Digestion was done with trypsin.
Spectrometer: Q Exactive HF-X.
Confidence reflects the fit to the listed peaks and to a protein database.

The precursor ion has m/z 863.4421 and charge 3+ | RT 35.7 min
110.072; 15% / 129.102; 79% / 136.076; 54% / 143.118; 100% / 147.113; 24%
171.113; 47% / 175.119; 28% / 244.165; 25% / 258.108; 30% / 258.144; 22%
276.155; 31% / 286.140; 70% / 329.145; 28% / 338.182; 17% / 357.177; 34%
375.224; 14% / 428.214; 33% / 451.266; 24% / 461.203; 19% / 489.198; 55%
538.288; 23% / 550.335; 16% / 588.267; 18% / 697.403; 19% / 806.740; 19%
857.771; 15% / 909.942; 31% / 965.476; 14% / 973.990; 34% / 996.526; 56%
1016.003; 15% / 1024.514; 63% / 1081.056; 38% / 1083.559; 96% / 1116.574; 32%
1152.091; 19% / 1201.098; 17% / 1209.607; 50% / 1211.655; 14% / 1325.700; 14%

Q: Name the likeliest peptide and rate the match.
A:
1. AVDAALTKYNSENKSGNQFVLYR (prob. 0.99)

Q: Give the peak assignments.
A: 136.076 is immonium Y, 143.118 is a2+, 171.113 is b2+, 175.119 is y1+, 258.108 is int DAA, 258.144 is a3+, 286.140 is b3+, 338.182 is y2+, 357.177 is b4+, 428.214 is b5+, 451.266 is y3+, 550.335 is y4+, 697.403 is y5+, 806.740 is y21+++, 857.771 is precursor-NH3+++, 909.942 is y15++, 965.476 is y16-NH3++, 973.990 is y16++, 996.526 is y8+, 1016.003 is y17-NH3++, 1024.514 is y17++, 1081.056 is y18++, 1083.559 is y9+, 1116.574 is y19++, 1152.091 is y20++, 1201.098 is y21-NH3++, 1209.607 is y21++, 1211.655 is y10+, 1325.700 is y11+